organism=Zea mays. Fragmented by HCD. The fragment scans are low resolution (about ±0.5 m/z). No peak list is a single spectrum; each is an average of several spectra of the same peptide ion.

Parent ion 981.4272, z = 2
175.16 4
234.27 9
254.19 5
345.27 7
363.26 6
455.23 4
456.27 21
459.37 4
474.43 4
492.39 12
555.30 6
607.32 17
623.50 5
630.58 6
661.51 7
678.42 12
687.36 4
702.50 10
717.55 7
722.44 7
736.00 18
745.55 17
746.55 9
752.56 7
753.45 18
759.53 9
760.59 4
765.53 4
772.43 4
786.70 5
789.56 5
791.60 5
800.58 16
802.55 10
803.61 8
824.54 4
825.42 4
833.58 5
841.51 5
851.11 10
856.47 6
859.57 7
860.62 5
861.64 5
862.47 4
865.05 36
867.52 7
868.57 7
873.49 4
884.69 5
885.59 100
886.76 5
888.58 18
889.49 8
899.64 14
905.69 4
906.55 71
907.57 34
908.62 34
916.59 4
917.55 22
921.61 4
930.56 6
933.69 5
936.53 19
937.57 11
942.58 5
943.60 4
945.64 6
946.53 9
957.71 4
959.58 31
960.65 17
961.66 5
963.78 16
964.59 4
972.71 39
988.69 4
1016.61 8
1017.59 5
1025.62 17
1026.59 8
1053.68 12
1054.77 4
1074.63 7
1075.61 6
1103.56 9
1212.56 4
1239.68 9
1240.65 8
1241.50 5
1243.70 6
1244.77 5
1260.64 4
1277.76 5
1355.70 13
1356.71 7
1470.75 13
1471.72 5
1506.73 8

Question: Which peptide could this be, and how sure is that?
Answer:
1. PRSDVFGEGASHDDEESK - confident

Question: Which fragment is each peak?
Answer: y2+ 234.27, b2+ 254.19, y3-H2O+ 345.27, y3+ 363.26, b4+ 456.27, y4+ 492.39, b5+ 555.30, y5+ 607.32, b13++ 678.42, b6+ 702.50, y6+ 722.44, b14++ 736.00, b7+ 759.53, b7+ isotope 760.59, b15++ 800.58, y15-H2O++ 802.55, y7-H2O+ 841.51, y7+ 859.57, b16++ 865.05, b8+ 888.58, b8+ isotope 889.49, b17++ 908.62, a9+ 917.55, b9+ 945.64, y8+ 946.53, p-H2O++ 972.71, b10+ 1016.61, y10+ 1074.63, b11+ 1103.56, b12+ 1240.65, b12+ isotope 1241.50, y12+ 1260.64, b13+ 1355.70, b13+ isotope 1356.71, b14+ 1470.75, b14+ isotope 1471.72, y14+ 1506.73

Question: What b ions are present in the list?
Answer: b2, b4, b5, b6, b7, b8, b9, b10, b11, b12, b13, b14, b15, b16 and b17.

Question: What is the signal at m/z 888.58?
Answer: The peak at m/z 888.58 is the ion b8+, which here means the first 8 residues (PRSDVFGE), charge 1+.

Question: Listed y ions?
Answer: y2, y3, y4, y5, y6, y7, y8, y10, y12 and y14.